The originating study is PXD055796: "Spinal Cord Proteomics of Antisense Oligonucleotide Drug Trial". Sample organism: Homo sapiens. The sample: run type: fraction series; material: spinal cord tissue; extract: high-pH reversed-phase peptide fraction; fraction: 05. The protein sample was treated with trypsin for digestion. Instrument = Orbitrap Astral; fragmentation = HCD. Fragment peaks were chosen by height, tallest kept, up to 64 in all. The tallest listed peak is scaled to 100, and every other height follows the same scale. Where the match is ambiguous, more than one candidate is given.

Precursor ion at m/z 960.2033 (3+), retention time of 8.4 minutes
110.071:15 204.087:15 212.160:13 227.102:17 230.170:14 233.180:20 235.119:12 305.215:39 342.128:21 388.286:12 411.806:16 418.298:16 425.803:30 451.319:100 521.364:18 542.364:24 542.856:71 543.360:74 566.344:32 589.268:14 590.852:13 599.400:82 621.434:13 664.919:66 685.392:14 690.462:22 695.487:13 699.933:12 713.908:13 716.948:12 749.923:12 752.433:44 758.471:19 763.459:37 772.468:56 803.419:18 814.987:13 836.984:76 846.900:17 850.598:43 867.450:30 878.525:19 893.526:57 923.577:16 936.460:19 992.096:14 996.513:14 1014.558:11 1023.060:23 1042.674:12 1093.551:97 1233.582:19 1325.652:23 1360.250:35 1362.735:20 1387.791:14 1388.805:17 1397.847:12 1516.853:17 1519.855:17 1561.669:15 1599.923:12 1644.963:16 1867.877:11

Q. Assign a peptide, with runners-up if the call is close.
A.
1. [TMTpro]-IK[TMTpro]PHLMSQELPEDWDK[TMTpro] (prob. 99%)

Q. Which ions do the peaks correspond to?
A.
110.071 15 immonium H
204.087 15 ?
212.160 13 ?
227.102 17 int(PE)
230.170 14 ?
233.180 20 ?
235.119 12 int(PH)
305.215 39 cleaved tag
342.128 21 int(PED)
388.286 12 ?
411.806 16 ?
418.298 16 b1
425.803 30 b2++
451.319 100 y1
521.364 18 ?
542.364 24 ?
542.856 71 b4++
543.360 74 b4++ iso1
566.344 32 y2
589.268 14 ?
590.852 13 ?
599.400 82 b5++
621.434 13 ?
664.919 66 b6++
685.392 14 ?
690.462 22 ?
695.487 13 ?
699.933 12 ?
713.908 13 ?
716.948 12 ?
749.923 12 ?
752.433 44 y3
758.471 19 ?
763.459 37 b8-H2O++
772.468 56 b8++
803.419 18 ?
814.987 13 ?
836.984 76 b9++
846.900 17 ?
850.598 43 b2
867.450 30 y4
878.525 19 ?
893.526 57 b10++
923.577 16 ?
936.460 19 ?
992.096 14 ?
996.513 14 ?
1014.558 11 ?
1023.060 23 ?
1042.674 12 ?
1093.551 97 y6
1233.582 19 ?
1325.652 23 ?
1360.250 35 ?
1362.735 20 ?
1387.791 14 ?
1388.805 17 ?
1397.847 12 b7-H2O
1516.853 17 ?
1519.855 17 ?
1561.669 15 ?
1599.923 12 ?
1644.963 16 ?
1867.877 11 ?

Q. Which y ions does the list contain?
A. y1, y2, y3, y4 and y6.

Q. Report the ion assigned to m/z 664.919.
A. The identity of the m/z 664.919 peak is b6++: the first 6 residues (IKPHLM), charge 2+.

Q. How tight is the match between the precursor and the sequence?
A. Against the calculated m/z of 960.2033, the error is 0.0 ppm.

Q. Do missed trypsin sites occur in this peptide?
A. No missed sites.